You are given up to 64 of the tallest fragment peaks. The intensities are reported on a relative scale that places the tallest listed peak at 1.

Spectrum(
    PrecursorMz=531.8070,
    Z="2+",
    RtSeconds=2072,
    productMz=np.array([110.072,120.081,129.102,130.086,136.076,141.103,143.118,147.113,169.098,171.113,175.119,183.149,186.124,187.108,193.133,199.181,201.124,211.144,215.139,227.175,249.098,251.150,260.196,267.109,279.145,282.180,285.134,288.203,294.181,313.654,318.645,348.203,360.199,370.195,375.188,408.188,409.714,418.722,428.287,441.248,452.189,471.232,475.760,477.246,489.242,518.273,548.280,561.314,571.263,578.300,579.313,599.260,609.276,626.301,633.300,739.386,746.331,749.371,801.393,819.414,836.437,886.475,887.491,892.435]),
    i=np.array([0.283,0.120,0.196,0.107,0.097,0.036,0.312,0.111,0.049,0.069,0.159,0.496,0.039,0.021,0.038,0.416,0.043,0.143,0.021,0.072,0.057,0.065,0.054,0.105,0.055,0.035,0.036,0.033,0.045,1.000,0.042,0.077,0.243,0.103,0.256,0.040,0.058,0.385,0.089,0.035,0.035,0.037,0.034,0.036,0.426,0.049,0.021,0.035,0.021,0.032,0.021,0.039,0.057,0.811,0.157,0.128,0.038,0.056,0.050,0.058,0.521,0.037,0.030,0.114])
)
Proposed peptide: LIPIHEANR
ID confidence: confident
Other possibilities: nothing close
Mods: none
Formula: C47H79N15O13
Calculated mass: 1061.5982 Da
Bonds covered: 6 of 8
Organism: Homo sapiens
Neutral mass: 1061.599 Da
Order not fixed by the main ion series: A7-N8
Labelled peaks: y5^2+ at 313.654 | y5 at 626.301 | y7 at 836.437 | int. IP-28 at 183.149 | y4 at 489.242 | a2 at 199.181 | y7^2+ at 418.722 | imm H at 110.072 | y3 at 360.199 | y1 at 175.119 | int. IP at 211.144 | y6 at 739.386 | int. HE at 267.109 | y6^2+ at 370.195 | int. PIH at 348.203 | b2 at 227.175 | int. IH at 251.150 | y7-18^2+ at 409.714 | y7-17 at 819.414 | y5-17 at 609.276 | int. HE-18 at 249.098 | y4-18 at 471.232 | int. PIHE at 477.246 | int. HEAN at 452.189 | int. PIHEA at 548.280

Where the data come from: Organism(s): Homo sapiens. The technique used to fragment the peptides was HCD.